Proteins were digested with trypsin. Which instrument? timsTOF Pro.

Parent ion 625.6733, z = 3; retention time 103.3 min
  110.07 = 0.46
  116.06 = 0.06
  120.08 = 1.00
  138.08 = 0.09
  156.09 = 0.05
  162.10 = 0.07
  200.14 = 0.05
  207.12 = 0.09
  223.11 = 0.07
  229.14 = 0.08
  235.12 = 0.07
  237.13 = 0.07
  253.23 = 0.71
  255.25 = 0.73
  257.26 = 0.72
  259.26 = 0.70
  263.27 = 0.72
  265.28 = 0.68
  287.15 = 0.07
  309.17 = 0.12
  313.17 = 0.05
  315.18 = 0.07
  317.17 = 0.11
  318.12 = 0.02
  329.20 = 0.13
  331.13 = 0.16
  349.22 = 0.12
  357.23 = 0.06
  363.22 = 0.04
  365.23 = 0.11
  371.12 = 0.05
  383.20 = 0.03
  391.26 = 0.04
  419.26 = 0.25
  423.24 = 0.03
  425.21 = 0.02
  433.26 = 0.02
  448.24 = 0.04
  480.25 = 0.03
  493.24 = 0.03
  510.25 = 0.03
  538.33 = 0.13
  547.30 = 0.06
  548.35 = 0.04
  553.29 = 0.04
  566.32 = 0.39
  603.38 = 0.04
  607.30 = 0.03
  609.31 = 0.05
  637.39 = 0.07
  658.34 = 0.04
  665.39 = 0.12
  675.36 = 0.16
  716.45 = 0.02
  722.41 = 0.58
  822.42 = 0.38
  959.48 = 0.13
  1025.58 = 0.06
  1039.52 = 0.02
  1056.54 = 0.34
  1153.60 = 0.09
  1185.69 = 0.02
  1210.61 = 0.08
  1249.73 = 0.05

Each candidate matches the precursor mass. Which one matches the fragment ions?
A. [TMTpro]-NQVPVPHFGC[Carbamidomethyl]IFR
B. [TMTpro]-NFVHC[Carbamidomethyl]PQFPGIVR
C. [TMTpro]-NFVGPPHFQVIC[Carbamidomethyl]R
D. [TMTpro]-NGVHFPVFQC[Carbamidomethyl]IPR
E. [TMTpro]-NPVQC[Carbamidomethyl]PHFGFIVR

Pick C, [TMTpro]-NFVGPPHFQVIC[Carbamidomethyl]R.

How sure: 99%
Fragment assignments: 120.08 -> Imm-F, 722.41 -> b4, 110.07 -> Imm-H, 566.32 -> b2, 822.42 -> y6, 1056.54 -> y8, 419.26 -> b1, 675.36 -> y5, 538.33 -> a2, 959.48 -> y7, 665.39 -> b3, 207.12 -> internal PH-CO, 1153.60 -> y9, 1210.61 -> y10, 235.12 -> internal PH, 637.39 -> a3, 547.30 -> y4, 609.31 -> internal PHFQV, 391.26 -> a1, 658.34 -> y5-NH3, 448.24 -> y3, 510.25 -> internal PHFQ, 607.30 -> internal PPHFQ, 480.25 -> y7^2, 1039.52 -> y8-NH3, 318.12 -> y2-NH3